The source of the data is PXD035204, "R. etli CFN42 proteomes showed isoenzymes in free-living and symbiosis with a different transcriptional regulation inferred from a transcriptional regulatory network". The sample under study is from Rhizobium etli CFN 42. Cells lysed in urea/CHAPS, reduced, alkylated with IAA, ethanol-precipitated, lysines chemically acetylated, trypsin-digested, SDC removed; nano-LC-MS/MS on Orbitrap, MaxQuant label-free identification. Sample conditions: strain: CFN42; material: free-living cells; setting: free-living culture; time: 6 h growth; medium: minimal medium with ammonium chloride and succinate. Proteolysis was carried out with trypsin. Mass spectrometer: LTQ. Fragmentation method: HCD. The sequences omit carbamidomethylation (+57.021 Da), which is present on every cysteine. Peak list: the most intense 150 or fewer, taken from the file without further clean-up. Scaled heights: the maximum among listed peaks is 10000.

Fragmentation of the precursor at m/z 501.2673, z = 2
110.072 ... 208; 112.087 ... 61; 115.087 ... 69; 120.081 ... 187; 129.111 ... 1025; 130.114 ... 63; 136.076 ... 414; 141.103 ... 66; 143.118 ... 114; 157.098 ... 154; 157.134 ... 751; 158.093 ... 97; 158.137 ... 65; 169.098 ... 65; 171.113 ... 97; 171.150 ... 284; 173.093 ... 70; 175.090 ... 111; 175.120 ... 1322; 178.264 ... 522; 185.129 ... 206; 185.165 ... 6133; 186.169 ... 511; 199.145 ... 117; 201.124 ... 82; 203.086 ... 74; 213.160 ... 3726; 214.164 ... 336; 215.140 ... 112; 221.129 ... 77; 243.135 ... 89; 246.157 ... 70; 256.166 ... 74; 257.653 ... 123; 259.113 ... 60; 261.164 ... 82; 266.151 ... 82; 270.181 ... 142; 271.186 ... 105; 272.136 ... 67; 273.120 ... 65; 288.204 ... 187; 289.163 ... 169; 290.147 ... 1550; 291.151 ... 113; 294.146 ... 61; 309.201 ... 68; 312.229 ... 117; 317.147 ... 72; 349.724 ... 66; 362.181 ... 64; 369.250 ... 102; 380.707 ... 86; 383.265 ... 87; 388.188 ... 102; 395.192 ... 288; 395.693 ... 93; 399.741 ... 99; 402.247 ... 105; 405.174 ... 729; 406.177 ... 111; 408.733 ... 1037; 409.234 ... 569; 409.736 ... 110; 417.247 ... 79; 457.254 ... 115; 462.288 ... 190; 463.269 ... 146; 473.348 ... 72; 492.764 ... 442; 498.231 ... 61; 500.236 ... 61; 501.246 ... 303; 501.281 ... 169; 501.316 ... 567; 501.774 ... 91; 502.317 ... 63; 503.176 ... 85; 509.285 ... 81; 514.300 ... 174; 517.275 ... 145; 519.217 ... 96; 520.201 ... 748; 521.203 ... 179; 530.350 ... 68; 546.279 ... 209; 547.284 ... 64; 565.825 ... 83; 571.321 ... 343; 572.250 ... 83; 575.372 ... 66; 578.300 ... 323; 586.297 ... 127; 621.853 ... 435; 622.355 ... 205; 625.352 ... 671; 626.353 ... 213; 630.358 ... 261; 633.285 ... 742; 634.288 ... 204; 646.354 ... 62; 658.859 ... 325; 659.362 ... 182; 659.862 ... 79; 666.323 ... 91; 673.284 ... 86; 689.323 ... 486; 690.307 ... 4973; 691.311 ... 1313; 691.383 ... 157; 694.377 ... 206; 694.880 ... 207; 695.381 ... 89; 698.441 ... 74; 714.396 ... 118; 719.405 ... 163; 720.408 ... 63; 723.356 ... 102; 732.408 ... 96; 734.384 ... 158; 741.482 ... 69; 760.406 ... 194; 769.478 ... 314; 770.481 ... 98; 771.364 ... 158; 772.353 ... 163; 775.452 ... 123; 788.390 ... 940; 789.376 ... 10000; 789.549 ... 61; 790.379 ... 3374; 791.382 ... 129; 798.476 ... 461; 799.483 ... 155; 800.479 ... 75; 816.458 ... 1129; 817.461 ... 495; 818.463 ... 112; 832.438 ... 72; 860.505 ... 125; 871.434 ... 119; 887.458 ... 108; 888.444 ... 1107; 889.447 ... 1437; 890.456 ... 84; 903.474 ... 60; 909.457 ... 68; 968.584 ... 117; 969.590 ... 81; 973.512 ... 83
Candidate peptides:
#1 IVVGLN(deam)DDR - very high
Formula: C42H72N12O16 | Calculated mass: 1000.5189 Da | Explained intensity: 64% | Cleavages seen: 8 of 8 | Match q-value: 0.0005 | Protein's organism: Rhizobium etli | Precursor neutral mass: 1000.520 Da | Stretches of unproven order: none
Fragment annotation: y1 175.120, y2 290.147, y3 405.174, y4 520.201, y5 633.285, y5++ 317.147, y6 690.307, y7 789.376, y7++ 395.192, y8 888.444, b2 213.160, b3 312.229, b4 369.250, y1-NH3 158.093, y2-H2O 272.136, y2-NH3 273.120, y4-NH3 503.176, y6-NH3 673.284, y7-H2O 771.364, y7-NH3 772.353, b7-H2O 694.377, a2 185.165, int. GL-CO 143.118, int. VG 157.098, int. GL 171.113, int. VV-CO 171.150, int. VV 199.145, int. VVG 256.166, int. VGL 270.181, R-NH3 immonium 112.087, a2 isotope 186.169, b2 isotope 214.164, y2 isotope 291.151, y7++ isotope 395.693, y3 isotope 406.177, y4 isotope 521.203, y5 isotope 634.288, y6 isotope 691.311, b7-H2O isotope 695.381, y7 isotope 790.379, y7 2nd isotope 791.382